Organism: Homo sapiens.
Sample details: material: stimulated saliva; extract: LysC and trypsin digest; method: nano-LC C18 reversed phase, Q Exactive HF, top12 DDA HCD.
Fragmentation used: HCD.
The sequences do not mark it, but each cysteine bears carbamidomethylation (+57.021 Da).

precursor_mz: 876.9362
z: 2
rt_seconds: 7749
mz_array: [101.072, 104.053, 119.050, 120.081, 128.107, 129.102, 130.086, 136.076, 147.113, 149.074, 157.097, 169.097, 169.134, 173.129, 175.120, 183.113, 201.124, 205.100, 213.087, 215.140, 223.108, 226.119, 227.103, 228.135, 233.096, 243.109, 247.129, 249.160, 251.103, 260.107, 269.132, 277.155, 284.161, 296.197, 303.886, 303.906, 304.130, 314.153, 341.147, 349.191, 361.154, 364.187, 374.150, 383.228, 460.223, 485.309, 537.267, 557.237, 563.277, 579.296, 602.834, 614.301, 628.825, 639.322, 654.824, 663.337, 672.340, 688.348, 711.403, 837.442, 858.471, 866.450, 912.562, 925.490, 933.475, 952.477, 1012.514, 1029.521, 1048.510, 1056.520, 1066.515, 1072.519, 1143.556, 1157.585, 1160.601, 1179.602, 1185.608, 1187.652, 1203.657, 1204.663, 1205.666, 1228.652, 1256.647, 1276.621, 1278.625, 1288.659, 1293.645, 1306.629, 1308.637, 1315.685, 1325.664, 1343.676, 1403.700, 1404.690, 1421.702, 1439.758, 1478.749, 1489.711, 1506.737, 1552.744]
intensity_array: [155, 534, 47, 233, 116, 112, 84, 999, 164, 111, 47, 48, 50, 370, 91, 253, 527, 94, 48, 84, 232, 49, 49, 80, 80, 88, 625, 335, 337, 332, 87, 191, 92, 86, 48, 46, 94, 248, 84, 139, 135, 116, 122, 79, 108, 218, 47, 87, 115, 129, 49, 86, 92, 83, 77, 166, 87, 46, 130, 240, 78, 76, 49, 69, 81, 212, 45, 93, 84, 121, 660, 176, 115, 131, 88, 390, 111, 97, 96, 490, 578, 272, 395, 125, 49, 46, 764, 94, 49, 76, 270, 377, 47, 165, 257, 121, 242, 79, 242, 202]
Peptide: VTMQNLNDRLASYLD - near certain
Modified residues: none
Formula: C74H121N21O26S
Precursor mass error: +3.8 ppm
Matched intensity: 68%
Neutral mass: 1751.858 Da
Residues whose order the peaks leave open: V1-T2, L14-D15
Assigned peaks: 136.08 = immonium Y | 1293.65 = y11 | 1066.52 = y9 | 247.13 = y2 | 104.05 = immonium M | 201.12 = b2 | 1256.65 = b11 | 1179.60 = y10 | 1343.68 = b12 | 173.13 = a2 | 251.10 = internal SY | 249.16 = internal YL-CO | 260.11 = internal MQ | 1228.65 = a11 | 1325.66 = b12-H2O | 1421.70 = y12 | 183.11 = b2-H2O | 314.15 = b3-H2O | 1478.75 = a13 | 1506.74 = b13 | 837.44 = y7 | 223.11 = internal SY-CO | 952.48 = y8 | 1552.74 = y13 | 277.16 = internal YL | 1072.52 = b9 | 663.34 = y6-H2O | 1404.69 = y12-NH3 | 101.07 = immonium Q | 361.15 = internal TMQ | 1276.62 = y11-NH3 | 374.15 = internal MQN | 364.19 = internal SYL | 1185.61 = b10 | 460.22 = b4 | 205.10 = internal TM-CO | 628.83 = b11++ | 243.11 = internal QN | 557.24 = b5-NH3 | 672.34 = b12++ | 1048.51 = y9-H2O | 233.10 = internal TM | 228.14 = internal NL | 1489.71 = b13-NH3 | 1315.69 = a12 | 1403.70 = y12-H2O